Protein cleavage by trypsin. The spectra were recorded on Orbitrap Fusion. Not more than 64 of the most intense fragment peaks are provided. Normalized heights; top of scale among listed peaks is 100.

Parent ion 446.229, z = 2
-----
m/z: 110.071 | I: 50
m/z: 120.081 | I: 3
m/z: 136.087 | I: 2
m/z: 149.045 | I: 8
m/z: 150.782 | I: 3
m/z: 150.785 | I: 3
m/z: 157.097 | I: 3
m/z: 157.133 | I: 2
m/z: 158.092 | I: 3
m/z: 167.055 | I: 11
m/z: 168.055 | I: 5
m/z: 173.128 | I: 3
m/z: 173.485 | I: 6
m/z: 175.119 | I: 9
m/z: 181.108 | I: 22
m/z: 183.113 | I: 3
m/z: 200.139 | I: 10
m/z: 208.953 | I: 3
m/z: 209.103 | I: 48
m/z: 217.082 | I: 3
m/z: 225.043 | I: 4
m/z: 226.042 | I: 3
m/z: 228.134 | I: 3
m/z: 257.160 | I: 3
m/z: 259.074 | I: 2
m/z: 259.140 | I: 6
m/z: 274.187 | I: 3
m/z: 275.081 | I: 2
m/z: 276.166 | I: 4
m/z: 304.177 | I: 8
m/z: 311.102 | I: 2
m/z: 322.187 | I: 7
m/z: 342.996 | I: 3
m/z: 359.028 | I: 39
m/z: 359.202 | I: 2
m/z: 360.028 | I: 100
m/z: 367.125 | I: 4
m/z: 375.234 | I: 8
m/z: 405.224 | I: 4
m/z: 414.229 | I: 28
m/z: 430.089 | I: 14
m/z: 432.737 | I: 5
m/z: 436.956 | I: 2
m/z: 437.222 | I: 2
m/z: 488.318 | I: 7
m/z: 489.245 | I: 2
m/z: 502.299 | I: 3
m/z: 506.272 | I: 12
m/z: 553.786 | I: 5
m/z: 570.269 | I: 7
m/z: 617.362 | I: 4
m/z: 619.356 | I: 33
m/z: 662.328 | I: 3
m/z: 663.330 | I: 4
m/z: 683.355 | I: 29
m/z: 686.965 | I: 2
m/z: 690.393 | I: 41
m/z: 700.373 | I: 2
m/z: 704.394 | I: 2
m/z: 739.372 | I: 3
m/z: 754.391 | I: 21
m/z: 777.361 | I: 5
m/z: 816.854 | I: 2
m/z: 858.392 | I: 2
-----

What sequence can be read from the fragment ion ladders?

With m/z 446.229 and charge 2+, the precursor has a neutral mass of 890.443 Da.

We read the y series from the C-terminus, starting from water plus a proton (19.018):
y1 175.119: +156.101 = R
y2 276.166: +101.047 = T
y4 570.269: +294.103 = a gap consistent with F + M(+15.99), or M + Y
y5 683.355: +113.086 = L/I
y6 754.391: +71.036 = A
MH+ - last y ion: 137.06 = H

Starting from a proton (1.007), the b series reads from the N-terminus:
b2 209.103: +208.096 = a gap consistent with A + H
b3 322.187: +113.084 = L/I

Putting the steps together: HAL<294.103>TR. This is not a full sequence. L stands for leucine or isoleucine, which have the same mass.

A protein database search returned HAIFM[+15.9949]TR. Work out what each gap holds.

Gap 294.103 -> FM[+15.9949] (294.104)
The peptide's calculated mass is 890.443 Da.

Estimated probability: 0.99
Fragment assignments:
175.119,y1
276.166,y2
570.269,y4
683.355,y5
754.391,y6
209.103,b2
322.187,b3
158.092,y1-NH3
259.140,y2-NH3
359.202,y3-CH4SO
506.272,y4-CH4SO
619.356,y5-CH4SO
690.393,y6-CH4SO
304.177,b3-H2O
181.108,a2
414.229,prec-CH4SO++
437.222,prec-H2O++
110.071,immonium H
120.081,immonium F